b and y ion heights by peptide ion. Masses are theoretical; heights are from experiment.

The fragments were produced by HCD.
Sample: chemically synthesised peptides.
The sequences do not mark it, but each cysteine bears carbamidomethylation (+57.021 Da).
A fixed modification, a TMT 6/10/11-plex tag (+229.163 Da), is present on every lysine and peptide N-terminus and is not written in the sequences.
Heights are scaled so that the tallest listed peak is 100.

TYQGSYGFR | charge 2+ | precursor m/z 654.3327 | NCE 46
175.119|100 (y1);
322.187|8 (y2);
331.218|54 (b1);
379.209|11 (y3);
494.281|40 (b2);
542.272|11 (y4);
622.340|30 (b3);
629.304|5 (y5);
679.361|37 (b4);
686.326|7 (y6);
766.393|28 (b5);
814.384|6 (y7);
929.457|7 (b6);
977.448|7 (y8);
986.478|5 (b7)

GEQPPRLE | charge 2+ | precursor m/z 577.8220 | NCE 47
148.060|6 (y1);
261.145|5 (y2);
287.192|14 (b1);
416.234|68 (b2);
417.246|14 (y3);
447.753|10 (b6²⁺);
514.298|10 (y4);
544.293|100 (b3);
611.351|31 (y5);
641.346|4 (b4);
738.398|5 (b5);
739.410|14 (y6);
868.452|8 (y7)

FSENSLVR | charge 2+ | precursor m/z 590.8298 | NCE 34
175.119|100 (y1);
274.187|5 (y2);
377.239|22 (b1);
387.271|3 (y3);
464.271|7 (b2);
474.303|8 (y4);
588.346|25 (y5);
593.313|26 (b3);
707.356|17 (b4);
717.389|5 (y6);
794.388|48 (b5);
804.421|29 (y7);
907.472|45 (b6);
1006.541|25 (b7)

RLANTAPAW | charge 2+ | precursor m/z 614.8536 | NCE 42
205.097|75 (y1);
276.134|88 (y2);
342.721|28 (b4²⁺);
373.187|47 (y3);
386.271|36 (b1);
393.245|98 (b5²⁺);
428.764|97 (b6²⁺);
477.290|43 (b7²⁺);
512.809|12 (b8²⁺);
570.393|12 (b3);
684.435|50 (b4);
785.483|100 (b5);
856.520|83 (b6);
953.573|9 (b7);
1024.610|11 (b8)

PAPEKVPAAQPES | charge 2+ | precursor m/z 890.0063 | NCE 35
235.092|4 (y2);
327.223|2 (b1);
332.145|45 (y3);
398.260|41 (b2);
460.204|3 (y4);
540.845|51 (b6²⁺);
589.371|6 (b7²⁺);
624.355|10 (b4);
624.889|47 (b8²⁺);
660.408|60 (b9²⁺);
699.331|8 (y7);
724.437|100 (b10²⁺);
772.964|1 (b11²⁺);
837.485|11 (b12²⁺);
981.613|15 (b5);
1080.682|20 (b6);
1155.657|1 (y9);
1248.772|4 (b8);
1319.809|7 (b9);
1381.752|3 (y11);
1447.867|5 (b10)

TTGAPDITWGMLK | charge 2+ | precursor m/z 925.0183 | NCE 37
331.218|39 (b1);
376.276|83 (y1);
432.266|26 (b2);
489.287|66 (b3);
489.360|39 (y2);
560.324|96 (b4);
620.400|23 (y3);
657.377|3 (b5);
677.422|63 (y4);
709.389|1 (y11²⁺);
772.404|100 (b6);
863.501|44 (y5);
885.488|28 (b7);
964.549|37 (y6);
986.536|26 (b8);
1077.633|30 (y7);
1172.615|8 (b9);
1192.660|5 (y8);
1229.636|14 (b10);
1289.713|49 (y9);
1360.677|16 (b11);
1417.771|9 (y11);
1473.761|6 (b12);
1518.819|8 (y12)